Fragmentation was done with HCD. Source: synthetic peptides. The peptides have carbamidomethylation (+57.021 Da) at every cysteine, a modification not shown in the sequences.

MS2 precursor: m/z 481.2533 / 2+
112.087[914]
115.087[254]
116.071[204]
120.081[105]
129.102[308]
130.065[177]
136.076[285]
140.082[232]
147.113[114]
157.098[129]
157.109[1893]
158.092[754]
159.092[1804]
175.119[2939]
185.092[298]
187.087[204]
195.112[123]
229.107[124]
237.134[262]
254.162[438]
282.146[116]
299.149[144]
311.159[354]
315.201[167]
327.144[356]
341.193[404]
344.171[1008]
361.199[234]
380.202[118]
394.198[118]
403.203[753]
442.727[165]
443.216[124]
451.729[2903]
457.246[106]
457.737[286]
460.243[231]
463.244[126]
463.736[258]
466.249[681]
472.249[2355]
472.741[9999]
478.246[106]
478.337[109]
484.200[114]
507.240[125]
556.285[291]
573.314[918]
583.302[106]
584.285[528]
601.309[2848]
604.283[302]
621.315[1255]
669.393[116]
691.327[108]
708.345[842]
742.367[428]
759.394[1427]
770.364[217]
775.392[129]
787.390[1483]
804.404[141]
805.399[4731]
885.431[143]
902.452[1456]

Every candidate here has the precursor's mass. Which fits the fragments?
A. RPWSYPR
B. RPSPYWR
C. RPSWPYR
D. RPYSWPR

Choice B (RPSPYWR). Match counts for b and y ions: 7 for A, 12 for B, 10 for C and 7 for D.

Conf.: 0.95
Peak labels: p-NH3²⁺ = 472.741, y6 = 805.399, y1 = 175.119, b5 = 601.309, p-H2O²⁺ = 472.249, y1-H2O = 157.109, imm. W = 159.092, b6 = 787.390, a6 = 759.394, y4 = 621.315, y2-NH3 = 344.171, a5 = 573.314, imm. R-NH3 = 112.087, y5 = 708.345, y1-NH3 = 158.092, y6²⁺ = 403.203, b5-NH3 = 584.285, b2 = 254.162, b3 = 341.193, y4²⁺ = 311.159, y4-NH3 = 604.283, internal-PS = 185.092, imm. Y = 136.076, b2-NH3 = 237.134, y2 = 361.199, b6-NH3 = 770.364, internal-PS-CO = 157.098, y3-NH3 = 507.240, b6²⁺ = 394.198, internal-PSP = 282.146, y5-NH3 = 691.327, b5-H2O = 583.302